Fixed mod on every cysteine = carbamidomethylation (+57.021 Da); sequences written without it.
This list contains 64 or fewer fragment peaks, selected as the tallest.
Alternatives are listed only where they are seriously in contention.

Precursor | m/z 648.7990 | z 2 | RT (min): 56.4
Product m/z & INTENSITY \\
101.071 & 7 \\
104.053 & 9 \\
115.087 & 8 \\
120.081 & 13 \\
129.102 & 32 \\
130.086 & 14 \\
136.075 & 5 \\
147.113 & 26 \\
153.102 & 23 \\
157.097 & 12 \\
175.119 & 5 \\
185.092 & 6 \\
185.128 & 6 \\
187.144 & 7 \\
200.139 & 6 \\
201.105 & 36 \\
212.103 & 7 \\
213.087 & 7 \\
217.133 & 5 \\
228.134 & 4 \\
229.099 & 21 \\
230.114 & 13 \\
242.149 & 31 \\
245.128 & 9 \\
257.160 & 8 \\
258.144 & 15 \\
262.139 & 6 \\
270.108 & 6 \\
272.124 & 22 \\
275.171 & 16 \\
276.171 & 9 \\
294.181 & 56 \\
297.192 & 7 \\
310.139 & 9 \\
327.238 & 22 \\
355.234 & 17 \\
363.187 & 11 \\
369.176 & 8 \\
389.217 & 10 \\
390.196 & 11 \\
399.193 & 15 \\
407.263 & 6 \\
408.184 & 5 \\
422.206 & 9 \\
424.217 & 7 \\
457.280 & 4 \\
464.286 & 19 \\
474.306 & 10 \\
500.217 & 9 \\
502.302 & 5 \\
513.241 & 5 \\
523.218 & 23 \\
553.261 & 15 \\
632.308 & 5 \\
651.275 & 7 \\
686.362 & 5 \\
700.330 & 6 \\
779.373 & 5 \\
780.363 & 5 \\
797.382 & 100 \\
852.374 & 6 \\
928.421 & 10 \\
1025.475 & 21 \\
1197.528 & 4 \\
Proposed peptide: VGDPMPFYDQK
ID confidence: 99%
Chemical formula: C59H85N13O18S
Calculated mass: 1295.5856 Da
Precursor mass error: -1.7 ppm
Share of listed intensity explained: 60%
Cleavages seen: 10 of 10
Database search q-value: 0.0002
Order not fixed by the main ion series: none
Peak annotations: 101.071 -> immonium Q, 104.053 -> immonium M, 120.081 -> immonium F, 129.102 -> a2, 130.086 -> y1-NH3, 136.075 -> immonium Y, 147.113 -> y1, 157.097 -> b2, 185.092 -> int DP-CO, 201.105 -> int PM-CO, 213.087 -> int DP, 217.133 -> int PF-CO, 229.099 -> int PM, 245.128 -> int PF, 257.160 -> y2-H2O, 258.144 -> y2-NH3, 270.108 -> int GDP, 272.124 -> b3, 275.171 -> y2, 369.176 -> b4, 390.196 -> y3, 399.193 -> y6++, 500.217 -> b5, 513.241 -> y8++, 523.218 -> int PFYD, 553.261 -> y4, 651.275 -> int PFYDQ, 700.330 -> y5, 779.373 -> y6-H2O, 797.382 -> y6, 928.421 -> y7, 1025.475 -> y8, 1197.528 -> y10

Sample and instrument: Sample from Segatella baroniae B14. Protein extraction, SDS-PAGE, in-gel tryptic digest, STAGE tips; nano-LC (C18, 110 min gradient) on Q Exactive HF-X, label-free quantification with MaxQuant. Sample details: strain: B14; material: cells; medium: M2-B. Proteins were digested with trypsin. Peptide fragmentation: HCD.